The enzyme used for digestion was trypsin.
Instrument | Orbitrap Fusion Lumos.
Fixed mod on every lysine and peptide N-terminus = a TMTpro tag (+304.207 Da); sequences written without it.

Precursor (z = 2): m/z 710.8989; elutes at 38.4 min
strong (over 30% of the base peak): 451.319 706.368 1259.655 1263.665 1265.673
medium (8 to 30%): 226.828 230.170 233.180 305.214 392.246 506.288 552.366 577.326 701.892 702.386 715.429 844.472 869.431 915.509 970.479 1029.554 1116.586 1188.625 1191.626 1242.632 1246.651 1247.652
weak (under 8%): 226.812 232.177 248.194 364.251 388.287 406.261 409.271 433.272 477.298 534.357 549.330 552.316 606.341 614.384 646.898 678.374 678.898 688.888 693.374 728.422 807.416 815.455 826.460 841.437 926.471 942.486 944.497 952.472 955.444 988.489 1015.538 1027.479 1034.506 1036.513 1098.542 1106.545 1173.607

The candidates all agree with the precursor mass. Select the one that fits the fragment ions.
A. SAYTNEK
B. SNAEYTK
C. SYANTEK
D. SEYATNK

B; SNAEYTK.

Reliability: near certain
Ion assignments: 305.214 (intact tag); 364.251 (a(1)); 392.246 (b(1)); 451.319 (y(1)); 506.288 (b(2)); 534.357 (y(2)-H2O); 549.330 (a(3)); 552.366 (y(2)); 577.326 (b(3)); 678.374 (a(4)); 701.892 (p-H2O^2+); 702.386 (p-NH3^2+); 706.368 (b(4)); 715.429 (y(3)); 826.460 (y(4)-H2O); 841.437 (a(5)); 844.472 (y(4)); 869.431 (b(5)); 915.509 (y(5)); 942.486 (a(6)); 952.472 (b(6)-H2O); 970.479 (b(6)); 1029.554 (y(6))